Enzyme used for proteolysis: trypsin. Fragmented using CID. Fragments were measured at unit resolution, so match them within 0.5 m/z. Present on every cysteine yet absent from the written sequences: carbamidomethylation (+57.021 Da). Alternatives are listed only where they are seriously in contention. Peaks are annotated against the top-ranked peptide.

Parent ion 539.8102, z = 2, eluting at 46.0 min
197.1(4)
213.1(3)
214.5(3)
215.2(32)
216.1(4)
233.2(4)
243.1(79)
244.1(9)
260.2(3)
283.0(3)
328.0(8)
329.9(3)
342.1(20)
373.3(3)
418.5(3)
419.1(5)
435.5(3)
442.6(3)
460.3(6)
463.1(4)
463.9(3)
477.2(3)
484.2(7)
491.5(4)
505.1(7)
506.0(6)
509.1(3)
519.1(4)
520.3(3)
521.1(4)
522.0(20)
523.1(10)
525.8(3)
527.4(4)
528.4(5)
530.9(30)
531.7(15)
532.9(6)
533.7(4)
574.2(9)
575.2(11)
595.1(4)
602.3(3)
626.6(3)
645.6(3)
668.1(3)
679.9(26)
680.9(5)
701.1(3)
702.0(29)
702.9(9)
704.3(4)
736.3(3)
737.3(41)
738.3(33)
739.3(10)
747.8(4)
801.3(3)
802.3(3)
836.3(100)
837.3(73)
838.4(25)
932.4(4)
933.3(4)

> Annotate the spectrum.
215.2  a2
243.1  b2
260.2  y2
342.1  b3
373.3  y3
460.3  y4
477.2  a4
530.9  parent-H2O²⁺
574.2  y5
737.3  y6
801.3  b7-H2O
836.3  y7
932.4  b8

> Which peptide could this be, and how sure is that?
1) LEVYNSIIK - secure

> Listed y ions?
y2, y3, y4, y5, y6 and y7.

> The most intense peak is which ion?
m/z: 836.3 | Ion: y7 | Description: the last 7 residues (VYNSIIK), charge 1+